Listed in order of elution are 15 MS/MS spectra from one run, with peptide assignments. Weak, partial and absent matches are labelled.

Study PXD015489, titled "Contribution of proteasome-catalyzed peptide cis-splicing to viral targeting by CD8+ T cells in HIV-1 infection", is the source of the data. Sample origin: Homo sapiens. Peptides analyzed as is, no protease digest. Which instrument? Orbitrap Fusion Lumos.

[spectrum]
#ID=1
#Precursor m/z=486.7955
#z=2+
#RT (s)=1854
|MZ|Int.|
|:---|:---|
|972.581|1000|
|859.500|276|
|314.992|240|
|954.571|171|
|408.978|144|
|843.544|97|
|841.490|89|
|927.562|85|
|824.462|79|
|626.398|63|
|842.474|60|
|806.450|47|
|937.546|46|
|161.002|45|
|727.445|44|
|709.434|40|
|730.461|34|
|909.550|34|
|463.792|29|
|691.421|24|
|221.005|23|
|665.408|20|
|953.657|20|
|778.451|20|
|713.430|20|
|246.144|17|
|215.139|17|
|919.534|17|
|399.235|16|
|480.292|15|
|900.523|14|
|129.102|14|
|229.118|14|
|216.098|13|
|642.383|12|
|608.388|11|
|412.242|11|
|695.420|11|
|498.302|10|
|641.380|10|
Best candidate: EIRVKTNL 99%
Modifications: none
Precursor error: +0.1 ppm
Source protein: Sorting nexin-3 (SNX3, O60493)
Residues: 50-57
Stretches of unproven order: none
Assigned peaks:
y2 246.144
y6 730.461
y7 843.544
b3 399.235
b4 498.302
b5 626.398
b6 727.445
b7 841.490
y2-17 229.118
y6-17 713.430
b4-18 480.292
b5-18 608.388
b6-18 709.434
b7-17 824.462
b7-18^2 412.242
a2 215.139
precursor 972.581

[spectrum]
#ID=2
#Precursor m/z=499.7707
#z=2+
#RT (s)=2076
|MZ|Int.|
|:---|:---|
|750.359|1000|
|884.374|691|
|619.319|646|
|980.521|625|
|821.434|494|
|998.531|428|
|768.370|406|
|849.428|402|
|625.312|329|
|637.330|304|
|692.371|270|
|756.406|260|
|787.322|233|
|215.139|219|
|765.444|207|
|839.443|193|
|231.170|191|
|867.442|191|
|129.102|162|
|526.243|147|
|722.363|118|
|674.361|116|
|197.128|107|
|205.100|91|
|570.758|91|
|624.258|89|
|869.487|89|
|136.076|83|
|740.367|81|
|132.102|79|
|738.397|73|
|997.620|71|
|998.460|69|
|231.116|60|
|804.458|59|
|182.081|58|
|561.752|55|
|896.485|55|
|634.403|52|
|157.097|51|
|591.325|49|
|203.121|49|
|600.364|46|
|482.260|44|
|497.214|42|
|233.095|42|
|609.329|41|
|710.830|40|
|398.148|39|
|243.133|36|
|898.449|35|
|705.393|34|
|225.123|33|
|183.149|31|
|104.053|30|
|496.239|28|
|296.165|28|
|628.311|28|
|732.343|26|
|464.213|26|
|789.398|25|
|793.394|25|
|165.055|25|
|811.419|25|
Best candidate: EIKEHMVL 95%
Modifications: none
Precursor error: +0.2 ppm
Source protein: Chromatin assembly factor 1 subunit A (CHAF1A, Q13111)
Residues: 472-479
Stretches of unproven order: E4-H5
Assigned peaks:
y1 132.102
y2 231.170
y5 628.311
y6 756.406
y7 869.487
b2 243.133
b5 637.330
b6 768.370
b7 867.442
y6-18 738.397
b2-18 225.123
b4-18 482.260
b5-18 619.319
b6-18 750.359
b7-18 849.428
a2 215.139
a7 839.443
precursor 998.531
int(MV-28) 203.121
int(MV) 231.116
int(EHM) 398.148
int(EHMV) 497.214
int(KEHM) 526.243
M immonium 104.053

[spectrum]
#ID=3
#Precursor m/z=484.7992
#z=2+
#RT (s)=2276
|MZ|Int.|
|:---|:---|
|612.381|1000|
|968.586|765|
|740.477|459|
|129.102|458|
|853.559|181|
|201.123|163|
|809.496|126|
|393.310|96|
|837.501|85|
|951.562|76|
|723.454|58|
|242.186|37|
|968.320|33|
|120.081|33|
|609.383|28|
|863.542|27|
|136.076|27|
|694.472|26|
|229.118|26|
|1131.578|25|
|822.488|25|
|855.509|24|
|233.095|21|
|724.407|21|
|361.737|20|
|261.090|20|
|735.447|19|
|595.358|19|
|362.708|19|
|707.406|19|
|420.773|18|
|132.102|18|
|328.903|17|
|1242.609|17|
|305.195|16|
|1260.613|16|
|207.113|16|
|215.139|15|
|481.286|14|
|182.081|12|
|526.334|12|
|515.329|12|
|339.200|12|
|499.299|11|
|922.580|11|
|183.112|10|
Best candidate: DLKPRNIL 98%
Modifications: none
Precursor error: +2.5 ppm
Source protein: Serine/threonine-protein kinase Kist (UHMK1, Q8TAS1)
Residues: 158-165
Stretches of unproven order: R5-N6
Assigned peaks:
y1 132.102
y4 515.329
y5 612.381
y6 740.477
y7 853.559
b2 229.118
b6 724.407
b6^2 362.708
y5-17 595.358
y6-17 723.454
b3-18 339.200
a2 201.123
precursor 968.586
int(LK) 242.186
int(PRNI) 481.286

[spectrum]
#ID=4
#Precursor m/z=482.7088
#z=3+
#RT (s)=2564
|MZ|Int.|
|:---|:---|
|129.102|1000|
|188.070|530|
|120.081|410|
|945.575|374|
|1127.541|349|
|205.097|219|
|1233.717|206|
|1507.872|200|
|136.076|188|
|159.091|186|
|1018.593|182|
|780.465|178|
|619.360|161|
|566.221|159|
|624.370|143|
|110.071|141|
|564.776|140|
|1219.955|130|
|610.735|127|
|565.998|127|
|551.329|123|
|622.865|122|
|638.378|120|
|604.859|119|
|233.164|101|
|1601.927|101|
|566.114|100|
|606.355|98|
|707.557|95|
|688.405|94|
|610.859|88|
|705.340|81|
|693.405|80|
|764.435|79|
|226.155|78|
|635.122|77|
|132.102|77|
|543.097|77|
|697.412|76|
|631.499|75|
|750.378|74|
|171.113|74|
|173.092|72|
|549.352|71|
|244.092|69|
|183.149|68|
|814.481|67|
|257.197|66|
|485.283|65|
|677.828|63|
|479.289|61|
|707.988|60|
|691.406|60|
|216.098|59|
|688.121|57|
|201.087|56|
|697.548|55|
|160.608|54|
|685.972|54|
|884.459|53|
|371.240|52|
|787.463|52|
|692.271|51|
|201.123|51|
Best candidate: no confident match

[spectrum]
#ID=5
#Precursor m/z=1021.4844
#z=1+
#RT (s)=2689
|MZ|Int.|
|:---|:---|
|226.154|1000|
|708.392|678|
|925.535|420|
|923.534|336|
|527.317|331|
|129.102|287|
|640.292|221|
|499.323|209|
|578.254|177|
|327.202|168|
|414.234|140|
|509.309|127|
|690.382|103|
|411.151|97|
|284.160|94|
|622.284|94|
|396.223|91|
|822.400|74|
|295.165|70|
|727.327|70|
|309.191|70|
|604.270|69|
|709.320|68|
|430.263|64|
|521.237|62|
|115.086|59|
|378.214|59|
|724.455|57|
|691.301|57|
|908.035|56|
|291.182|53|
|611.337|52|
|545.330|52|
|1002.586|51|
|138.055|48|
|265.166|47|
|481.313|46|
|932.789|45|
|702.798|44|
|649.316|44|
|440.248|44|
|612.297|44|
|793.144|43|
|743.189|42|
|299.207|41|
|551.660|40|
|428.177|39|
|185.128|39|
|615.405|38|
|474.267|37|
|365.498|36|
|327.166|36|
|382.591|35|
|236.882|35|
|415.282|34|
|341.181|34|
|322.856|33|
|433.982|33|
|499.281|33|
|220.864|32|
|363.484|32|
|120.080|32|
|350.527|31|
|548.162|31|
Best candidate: (-17.03)-QSDPKTSLY 90%
Modifications: cyclisation to pyroglutamate on the N-terminus
Precursor error: +0.7 ppm
Source protein: Inhibitor of Bruton tyrosine kinase (IBTK, Q9P2D0)
Residues: 528-536
Stretches of unproven order: Q1-D3, K5-T6, L8-Y9
Assigned peaks:
y2 295.165
y5 611.337
y6 708.392
b4 411.151
b6 640.292
b7 727.327
y6-18 690.382
b5-18 521.237
b6-18 622.284
b7-18 709.320
b8-18 822.400
a6 612.297
int(PKT-18) 309.191
int(PKT) 327.202
int(DPK) 341.181
int(PKTS) 414.234
int(KTSL) 430.263
int(PKTSL) 527.317

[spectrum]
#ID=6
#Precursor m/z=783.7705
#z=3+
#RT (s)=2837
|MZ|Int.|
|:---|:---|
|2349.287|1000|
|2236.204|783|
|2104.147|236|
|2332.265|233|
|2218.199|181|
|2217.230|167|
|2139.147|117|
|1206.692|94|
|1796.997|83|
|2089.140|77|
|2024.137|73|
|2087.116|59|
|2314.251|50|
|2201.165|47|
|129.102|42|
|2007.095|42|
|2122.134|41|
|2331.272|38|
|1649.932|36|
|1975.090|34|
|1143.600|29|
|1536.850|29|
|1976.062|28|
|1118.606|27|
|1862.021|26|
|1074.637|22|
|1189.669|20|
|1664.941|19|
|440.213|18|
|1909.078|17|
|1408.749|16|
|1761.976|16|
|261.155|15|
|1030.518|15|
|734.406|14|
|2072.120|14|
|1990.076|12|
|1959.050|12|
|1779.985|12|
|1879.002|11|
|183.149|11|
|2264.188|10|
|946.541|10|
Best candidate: IPENLFLKSDGRVKYTLNKN 70%; or anything else 30%
Assigned peaks:
y2 261.155
y18 2139.147
y19 2236.204
y19^2 1118.606
b16 1862.021
b17 1975.090
b18 2089.140
b19 2217.230
y18-17 2122.134
y19-18 2218.199
b18-17 2072.120
a2 183.149
precursor 2349.287

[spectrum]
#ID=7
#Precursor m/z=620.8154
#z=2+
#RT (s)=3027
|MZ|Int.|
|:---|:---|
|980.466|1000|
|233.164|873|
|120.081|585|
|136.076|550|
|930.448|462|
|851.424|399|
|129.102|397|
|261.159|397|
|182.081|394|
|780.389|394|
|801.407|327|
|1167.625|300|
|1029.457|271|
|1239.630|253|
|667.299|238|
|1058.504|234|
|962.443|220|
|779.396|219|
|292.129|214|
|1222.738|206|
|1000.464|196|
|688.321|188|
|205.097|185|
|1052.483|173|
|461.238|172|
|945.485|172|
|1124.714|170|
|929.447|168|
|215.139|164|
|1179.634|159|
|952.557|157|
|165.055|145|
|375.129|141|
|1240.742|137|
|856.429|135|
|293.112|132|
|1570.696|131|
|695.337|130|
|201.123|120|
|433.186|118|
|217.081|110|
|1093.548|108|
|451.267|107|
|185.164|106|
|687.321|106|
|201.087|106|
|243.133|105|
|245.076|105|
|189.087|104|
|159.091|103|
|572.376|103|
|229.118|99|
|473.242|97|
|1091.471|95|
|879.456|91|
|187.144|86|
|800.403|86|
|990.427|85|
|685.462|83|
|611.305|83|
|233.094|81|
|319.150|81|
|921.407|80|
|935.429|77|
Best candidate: FLEAIENNKY 98%
Modifications: none
Precursor error: +2.2 ppm
Source protein: Zinc finger CCCH domain-containing protein 15 (ZC3H15, Q8WU90)
Residues: 183-192
Stretches of unproven order: E6-K9
Assigned peaks:
y1 182.081
y5 667.299
y6 780.389
y7 851.424
y8 980.466
y9 1093.548
b2 261.159
b4 461.238
a2 233.164
int(EA) 201.087
int(LE-28) 215.139
int(LE) 243.133
F immonium 120.081
Y immonium 136.076

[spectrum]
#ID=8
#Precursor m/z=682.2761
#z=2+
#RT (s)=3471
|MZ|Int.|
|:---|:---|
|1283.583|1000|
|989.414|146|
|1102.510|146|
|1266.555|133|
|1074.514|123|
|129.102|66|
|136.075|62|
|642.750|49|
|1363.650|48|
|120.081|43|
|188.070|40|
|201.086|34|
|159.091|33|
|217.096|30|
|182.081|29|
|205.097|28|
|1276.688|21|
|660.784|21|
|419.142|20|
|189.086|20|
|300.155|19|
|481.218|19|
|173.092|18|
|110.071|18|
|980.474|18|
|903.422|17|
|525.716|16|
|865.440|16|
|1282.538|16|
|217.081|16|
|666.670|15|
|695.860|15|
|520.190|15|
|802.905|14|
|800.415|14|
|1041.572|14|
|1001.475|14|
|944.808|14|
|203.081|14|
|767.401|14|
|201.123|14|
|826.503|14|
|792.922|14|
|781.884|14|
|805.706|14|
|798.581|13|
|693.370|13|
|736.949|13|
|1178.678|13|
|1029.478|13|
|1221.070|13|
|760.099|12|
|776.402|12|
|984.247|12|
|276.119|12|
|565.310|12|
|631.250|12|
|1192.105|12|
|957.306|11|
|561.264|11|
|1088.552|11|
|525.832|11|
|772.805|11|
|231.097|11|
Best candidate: unknown

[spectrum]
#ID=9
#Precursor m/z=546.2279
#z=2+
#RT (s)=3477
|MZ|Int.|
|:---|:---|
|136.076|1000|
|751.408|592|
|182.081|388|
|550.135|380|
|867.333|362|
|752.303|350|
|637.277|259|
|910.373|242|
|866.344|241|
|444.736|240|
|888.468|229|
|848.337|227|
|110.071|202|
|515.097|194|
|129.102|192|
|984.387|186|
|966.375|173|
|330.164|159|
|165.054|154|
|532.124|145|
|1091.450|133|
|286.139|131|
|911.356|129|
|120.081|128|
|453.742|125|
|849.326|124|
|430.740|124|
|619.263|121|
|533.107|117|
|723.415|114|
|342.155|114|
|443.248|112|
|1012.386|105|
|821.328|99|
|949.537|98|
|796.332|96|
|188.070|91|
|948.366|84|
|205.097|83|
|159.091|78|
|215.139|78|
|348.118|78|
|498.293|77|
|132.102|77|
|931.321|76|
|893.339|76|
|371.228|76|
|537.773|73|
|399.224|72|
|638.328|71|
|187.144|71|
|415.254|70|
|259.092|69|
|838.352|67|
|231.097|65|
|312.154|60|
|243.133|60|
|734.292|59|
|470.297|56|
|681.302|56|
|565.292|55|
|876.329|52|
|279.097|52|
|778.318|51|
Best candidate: unassigned

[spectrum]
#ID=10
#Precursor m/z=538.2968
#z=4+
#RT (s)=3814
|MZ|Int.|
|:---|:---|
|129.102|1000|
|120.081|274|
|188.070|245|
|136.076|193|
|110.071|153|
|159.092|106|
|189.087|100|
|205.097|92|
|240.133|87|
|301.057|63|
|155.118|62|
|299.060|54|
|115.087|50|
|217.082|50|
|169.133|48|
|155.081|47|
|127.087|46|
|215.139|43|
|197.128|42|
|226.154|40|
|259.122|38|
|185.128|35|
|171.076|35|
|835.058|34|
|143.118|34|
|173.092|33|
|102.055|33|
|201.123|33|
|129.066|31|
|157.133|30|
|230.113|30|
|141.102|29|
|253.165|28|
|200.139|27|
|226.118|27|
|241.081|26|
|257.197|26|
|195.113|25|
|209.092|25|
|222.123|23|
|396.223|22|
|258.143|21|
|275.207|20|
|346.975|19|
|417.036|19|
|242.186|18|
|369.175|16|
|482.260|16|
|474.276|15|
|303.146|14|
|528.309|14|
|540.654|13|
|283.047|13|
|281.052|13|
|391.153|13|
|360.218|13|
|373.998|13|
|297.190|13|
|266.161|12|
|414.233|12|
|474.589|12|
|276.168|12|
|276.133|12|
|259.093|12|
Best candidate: no reliable match

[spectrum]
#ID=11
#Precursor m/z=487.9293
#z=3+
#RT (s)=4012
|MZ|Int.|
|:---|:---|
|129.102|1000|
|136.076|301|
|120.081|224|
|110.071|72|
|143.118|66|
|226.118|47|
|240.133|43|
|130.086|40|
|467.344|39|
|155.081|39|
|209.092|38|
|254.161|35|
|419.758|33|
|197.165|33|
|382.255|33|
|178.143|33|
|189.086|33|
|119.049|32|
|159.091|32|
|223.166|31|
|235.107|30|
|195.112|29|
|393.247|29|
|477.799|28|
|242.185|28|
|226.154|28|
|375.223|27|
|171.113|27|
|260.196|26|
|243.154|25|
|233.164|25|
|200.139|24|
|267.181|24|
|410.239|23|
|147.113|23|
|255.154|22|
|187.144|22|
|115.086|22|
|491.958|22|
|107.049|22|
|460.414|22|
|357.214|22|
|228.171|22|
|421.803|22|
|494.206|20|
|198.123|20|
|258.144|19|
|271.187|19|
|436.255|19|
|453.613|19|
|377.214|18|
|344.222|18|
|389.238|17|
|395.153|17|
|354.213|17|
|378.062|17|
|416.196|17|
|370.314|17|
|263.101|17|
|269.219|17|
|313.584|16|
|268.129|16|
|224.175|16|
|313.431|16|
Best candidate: not identified

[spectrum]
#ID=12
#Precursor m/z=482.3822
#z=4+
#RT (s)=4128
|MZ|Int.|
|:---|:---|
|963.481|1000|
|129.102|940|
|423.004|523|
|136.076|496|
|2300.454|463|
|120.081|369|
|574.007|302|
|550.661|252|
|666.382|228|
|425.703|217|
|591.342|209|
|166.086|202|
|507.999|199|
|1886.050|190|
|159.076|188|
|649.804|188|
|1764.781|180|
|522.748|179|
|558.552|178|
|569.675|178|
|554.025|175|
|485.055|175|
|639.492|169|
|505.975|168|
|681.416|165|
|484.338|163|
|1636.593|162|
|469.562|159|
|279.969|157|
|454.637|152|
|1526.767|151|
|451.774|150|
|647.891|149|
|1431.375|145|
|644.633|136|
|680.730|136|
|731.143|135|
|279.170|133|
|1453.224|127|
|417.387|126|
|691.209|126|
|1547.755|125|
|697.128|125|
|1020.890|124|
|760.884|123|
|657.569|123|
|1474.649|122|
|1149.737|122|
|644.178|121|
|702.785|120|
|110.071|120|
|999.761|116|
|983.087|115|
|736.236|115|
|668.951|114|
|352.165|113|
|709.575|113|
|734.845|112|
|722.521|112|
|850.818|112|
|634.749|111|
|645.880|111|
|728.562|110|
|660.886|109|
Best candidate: unknown

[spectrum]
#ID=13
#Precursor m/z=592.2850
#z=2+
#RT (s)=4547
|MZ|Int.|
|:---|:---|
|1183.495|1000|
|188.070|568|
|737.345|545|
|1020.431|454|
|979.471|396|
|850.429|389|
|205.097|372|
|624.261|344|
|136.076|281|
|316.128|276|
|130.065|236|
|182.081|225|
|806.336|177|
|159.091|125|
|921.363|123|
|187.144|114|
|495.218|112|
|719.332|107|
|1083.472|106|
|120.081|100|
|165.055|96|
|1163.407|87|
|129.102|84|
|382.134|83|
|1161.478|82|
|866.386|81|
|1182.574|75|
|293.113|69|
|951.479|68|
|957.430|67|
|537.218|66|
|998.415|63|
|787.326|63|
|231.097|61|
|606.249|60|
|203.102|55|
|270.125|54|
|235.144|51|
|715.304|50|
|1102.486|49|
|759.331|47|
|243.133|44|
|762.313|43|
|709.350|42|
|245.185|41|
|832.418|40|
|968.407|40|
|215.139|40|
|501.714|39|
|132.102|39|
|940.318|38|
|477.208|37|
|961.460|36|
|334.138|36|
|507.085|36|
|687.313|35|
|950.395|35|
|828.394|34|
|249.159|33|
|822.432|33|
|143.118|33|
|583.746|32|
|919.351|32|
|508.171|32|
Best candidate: EDHLEILEW 98%
Modifications: none
Precursor error: -0.2 ppm
Source protein: DNA polymerase delta subunit 2 (POLD2, P49005)
Residues: 359-367
Stretches of unproven order: E1-H3
Assigned peaks:
y1 205.097
y2 334.138
b3 382.134
b4 495.218
b5 624.261
b6 737.345
b7 850.429
b8 979.471
y2-18 316.128
b4-18 477.208
b5-18 606.249
b6-18 719.332
b7-18 832.418
b8-18 961.460
a6 709.350
a7 822.432
a8 951.479
W immonium 159.091

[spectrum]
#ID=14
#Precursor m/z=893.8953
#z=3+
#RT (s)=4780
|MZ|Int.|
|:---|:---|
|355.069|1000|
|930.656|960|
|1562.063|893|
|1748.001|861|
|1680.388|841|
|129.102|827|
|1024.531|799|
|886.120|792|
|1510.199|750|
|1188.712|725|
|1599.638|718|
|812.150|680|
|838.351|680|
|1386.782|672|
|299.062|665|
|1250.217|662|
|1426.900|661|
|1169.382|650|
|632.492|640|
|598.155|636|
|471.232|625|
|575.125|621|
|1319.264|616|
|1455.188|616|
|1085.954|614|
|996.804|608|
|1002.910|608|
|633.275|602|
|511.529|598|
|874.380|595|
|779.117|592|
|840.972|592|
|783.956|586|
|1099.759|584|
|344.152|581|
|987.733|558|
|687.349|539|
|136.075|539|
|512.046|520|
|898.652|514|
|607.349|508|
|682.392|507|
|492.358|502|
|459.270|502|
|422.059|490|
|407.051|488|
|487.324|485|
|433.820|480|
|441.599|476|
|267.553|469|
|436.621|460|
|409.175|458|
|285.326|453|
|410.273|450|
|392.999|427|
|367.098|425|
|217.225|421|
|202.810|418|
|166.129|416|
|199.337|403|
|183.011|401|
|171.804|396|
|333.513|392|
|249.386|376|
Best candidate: no peptide assigned

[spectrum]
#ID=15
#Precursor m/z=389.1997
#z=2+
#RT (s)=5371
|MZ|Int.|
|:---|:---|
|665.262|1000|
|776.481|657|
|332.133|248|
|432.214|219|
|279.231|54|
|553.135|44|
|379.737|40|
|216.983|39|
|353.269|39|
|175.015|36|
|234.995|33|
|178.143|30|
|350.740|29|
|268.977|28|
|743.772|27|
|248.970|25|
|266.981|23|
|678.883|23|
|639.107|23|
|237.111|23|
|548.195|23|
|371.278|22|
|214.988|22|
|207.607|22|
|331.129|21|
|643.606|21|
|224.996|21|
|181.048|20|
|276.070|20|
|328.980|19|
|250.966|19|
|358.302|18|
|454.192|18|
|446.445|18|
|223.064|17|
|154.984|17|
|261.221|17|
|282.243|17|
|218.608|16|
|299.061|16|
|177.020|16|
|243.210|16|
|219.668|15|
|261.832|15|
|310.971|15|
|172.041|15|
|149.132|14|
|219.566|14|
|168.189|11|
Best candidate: none found